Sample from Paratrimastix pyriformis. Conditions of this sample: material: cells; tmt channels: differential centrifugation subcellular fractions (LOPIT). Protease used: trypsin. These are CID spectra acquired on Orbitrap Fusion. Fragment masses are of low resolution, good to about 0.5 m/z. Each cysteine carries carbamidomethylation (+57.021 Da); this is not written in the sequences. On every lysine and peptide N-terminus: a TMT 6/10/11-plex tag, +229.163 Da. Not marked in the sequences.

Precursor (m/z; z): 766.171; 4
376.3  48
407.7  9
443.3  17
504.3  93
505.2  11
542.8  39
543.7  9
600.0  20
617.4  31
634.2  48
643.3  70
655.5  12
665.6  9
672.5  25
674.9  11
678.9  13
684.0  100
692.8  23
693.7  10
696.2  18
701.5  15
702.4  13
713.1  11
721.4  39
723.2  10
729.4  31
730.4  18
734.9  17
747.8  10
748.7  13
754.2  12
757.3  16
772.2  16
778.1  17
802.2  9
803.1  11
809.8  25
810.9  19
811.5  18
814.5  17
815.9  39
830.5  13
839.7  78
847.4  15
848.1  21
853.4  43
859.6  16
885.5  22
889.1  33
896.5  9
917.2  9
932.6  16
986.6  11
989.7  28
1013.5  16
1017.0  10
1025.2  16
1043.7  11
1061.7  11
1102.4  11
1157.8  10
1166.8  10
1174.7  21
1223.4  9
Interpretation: IDQDLAQANSVGYQTQAAVELLQK
ID confidence: confident
Mods: only the fixed ones; Chemical formula: C128[13C]8H223N33[15N]2O44; Theoretical neutral mass: 3060.6497 Da; Share of listed intensity explained: 47%; Bond coverage: 17 of 23; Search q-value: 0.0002; Protein match: Uncharacterized protein (PAPYR_7714, A0ABQ8UJC3); Residues: 20-43; Taxon: Paratrimastix pyriformis; Order taken from the database: I1-D4, T15-A17, A18-V19
Explained peaks:
y2	504.3
y13²⁺	839.7
b10²⁺	643.3
y1	376.3
b12²⁺	721.4
b8²⁺	542.8
y14²⁺	889.1
y3	617.4
y11²⁺	729.4
y16²⁺	989.7
b6	885.5
b5	814.5
y17²⁺	1025.2
y5	859.6
y15²⁺	932.6
b7	1013.5
b4	701.5
y2+i	505.2
b13²⁺	803.1
b18-H2O²⁺	1043.7
b20²⁺	1166.8
b17²⁺	1017.0
y10²⁺	665.6